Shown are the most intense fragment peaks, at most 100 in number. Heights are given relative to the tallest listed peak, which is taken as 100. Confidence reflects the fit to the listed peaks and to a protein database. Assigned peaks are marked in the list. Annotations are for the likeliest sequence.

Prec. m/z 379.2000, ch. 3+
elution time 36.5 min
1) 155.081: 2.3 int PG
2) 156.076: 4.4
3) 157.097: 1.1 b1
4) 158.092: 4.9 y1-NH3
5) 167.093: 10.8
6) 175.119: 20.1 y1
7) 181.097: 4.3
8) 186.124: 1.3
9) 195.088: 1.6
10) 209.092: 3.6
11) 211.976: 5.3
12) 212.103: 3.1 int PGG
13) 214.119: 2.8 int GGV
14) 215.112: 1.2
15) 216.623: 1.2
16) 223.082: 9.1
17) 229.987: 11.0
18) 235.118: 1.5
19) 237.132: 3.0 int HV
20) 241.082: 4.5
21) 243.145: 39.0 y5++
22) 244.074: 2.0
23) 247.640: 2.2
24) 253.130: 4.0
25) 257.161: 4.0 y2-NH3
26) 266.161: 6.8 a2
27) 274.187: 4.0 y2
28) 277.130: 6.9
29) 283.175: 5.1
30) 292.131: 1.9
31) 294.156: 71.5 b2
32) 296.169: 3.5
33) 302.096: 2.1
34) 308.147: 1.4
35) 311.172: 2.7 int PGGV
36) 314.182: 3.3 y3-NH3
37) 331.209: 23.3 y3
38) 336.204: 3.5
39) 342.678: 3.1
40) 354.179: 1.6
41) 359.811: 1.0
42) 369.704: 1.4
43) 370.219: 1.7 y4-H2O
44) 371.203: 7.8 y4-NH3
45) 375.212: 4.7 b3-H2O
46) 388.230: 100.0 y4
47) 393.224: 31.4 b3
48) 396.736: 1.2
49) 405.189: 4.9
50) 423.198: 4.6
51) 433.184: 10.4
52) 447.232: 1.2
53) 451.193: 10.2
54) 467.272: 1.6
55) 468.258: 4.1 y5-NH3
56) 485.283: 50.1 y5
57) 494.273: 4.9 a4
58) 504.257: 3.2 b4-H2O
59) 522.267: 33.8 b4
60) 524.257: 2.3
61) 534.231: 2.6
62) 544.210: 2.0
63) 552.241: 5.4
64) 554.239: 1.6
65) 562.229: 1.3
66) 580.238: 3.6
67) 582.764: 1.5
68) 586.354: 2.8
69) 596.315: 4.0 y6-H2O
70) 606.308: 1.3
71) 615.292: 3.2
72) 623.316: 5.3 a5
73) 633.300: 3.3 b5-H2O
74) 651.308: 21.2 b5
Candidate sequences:
1) [Carbamidomethyl]-VHVEEPGGVR (confidence 0.60)
2) VH[Carbamidomethyl]VEEPGGVR (confidence 0.30)
Too few site-determining ions to place the modification firmly.
Measured neutral mass: 1134.578 Da

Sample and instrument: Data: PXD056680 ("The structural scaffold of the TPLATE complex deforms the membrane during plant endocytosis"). The specimen is from Arabidopsis thaliana. enzyme=trypsin.